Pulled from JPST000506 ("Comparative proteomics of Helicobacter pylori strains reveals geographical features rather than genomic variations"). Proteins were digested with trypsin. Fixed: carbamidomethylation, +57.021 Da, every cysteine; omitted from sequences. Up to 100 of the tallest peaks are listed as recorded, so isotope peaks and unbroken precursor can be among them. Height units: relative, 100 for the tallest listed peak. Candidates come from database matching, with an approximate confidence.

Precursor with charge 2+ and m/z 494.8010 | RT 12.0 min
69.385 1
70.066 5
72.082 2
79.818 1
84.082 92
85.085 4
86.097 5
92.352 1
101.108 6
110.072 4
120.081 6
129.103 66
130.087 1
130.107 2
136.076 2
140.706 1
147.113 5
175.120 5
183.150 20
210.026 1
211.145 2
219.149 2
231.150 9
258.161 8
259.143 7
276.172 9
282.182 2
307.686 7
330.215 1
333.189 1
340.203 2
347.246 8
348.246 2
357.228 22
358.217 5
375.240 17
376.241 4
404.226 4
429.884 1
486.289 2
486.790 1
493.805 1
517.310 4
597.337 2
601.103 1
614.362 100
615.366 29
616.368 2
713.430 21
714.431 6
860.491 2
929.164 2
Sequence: KFVPLASAR
Confidence: very strong
Formula: C46H77N13O11 | Share of listed intensity explained: 79% | Species: Helicobacter pylori | Order not fixed by the main ion series: K1-F2, S7-A8
Fragment ions: 70.066 (imm P) | 72.082 (imm V) | 84.082 (imm K-NH3) | 85.085 (imm K-NH3 isotope) | 86.097 (imm L/I) | 101.108 (a1) | 120.081 (imm F) | 175.120 (y1) | 183.150 (int(PL-CO)) | 211.145 (int(PL)) | 258.161 (b2-H2O) | 259.143 (b2-NH3) | 276.172 (b2) | 282.182 (int(PLA)) | 307.686 (y6^2) | 333.189 (y3) | 347.246 (a3) | 357.228 (b3-H2O) | 358.217 (b3-NH3) | 375.240 (b3) | 376.241 (b3 isotope) | 404.226 (y4) | 486.289 (precursor-NH3^2) | 486.790 (precursor-NH3^2 isotope) | 517.310 (y5) | 597.337 (y6-NH3) | 614.362 (y6) | 615.366 (y6 isotope) | 616.368 (y6 2nd isotope) | 713.430 (y7) | 714.431 (y7 isotope)